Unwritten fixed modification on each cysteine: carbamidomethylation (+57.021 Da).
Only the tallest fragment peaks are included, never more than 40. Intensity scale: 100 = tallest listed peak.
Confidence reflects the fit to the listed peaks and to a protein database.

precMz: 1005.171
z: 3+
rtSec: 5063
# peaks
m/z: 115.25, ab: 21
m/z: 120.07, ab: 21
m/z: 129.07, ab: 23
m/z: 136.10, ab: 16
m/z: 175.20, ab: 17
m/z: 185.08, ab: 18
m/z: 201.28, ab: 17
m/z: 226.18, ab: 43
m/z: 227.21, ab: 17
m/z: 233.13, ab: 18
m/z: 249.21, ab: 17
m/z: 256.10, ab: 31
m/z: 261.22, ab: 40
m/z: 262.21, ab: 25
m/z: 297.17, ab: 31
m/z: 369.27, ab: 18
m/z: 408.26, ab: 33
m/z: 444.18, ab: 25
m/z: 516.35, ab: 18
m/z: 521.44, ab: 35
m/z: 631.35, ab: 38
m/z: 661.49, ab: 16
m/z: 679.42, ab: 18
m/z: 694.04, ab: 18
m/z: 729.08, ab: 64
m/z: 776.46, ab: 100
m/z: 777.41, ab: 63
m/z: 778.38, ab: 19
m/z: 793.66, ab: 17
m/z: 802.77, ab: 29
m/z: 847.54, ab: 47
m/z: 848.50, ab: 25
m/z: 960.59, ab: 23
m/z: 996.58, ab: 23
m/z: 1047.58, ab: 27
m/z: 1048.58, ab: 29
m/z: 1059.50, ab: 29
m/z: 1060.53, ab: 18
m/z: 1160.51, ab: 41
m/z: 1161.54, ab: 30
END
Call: M[+15.9949]TLLRPESDTPQAM[+15.9949]LSYSLAPSALFNK [99%]
Mods: oxidation on M1 and oxidation on M14 | Formula: C132H213N33O43S2 | Theoretical neutral mass: 3012.4936 Da | Bonds covered: 15 of 26 | Protein: Uncharacterized protein (SPN3US_0099, G5DEJ2) | Location: 171-197 | Protein's organism: Salmonella phage | Precursor neutral mass: 3012.491 Da | Residues the ladder does not order: M1-T2, L3-R5, P6-D9, P11-A13, L15-Y17, N26-K27
Labelled peaks:
mz,ion
120.07,imm. F
129.07,y1-H2O
136.10,imm. Y
249.21,b2
261.22,y2
297.17,y5^2
408.26,y3
521.44,y4
631.35,b5
661.49,y6-H2O
679.42,y6
729.08,b13^2
776.46,y7
777.41,y7 M+1
802.77,b14^2
847.54,y8
848.50,y8 M+1
960.59,y9
1047.58,y10
1059.50,b9
1060.53,b9 M+1
1160.51,b10
1161.54,b10 M+1

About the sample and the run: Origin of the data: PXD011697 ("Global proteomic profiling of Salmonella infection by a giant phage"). The sample under study is from Salmonella phage SPN3US. Sample details: material: cells; medium: M9CA medium with glucose. Digest: trypsin. The data come from Orbitrap Fusion Lumos. Low-resolution MS/MS; allow 0.5 m/z on fragment masses.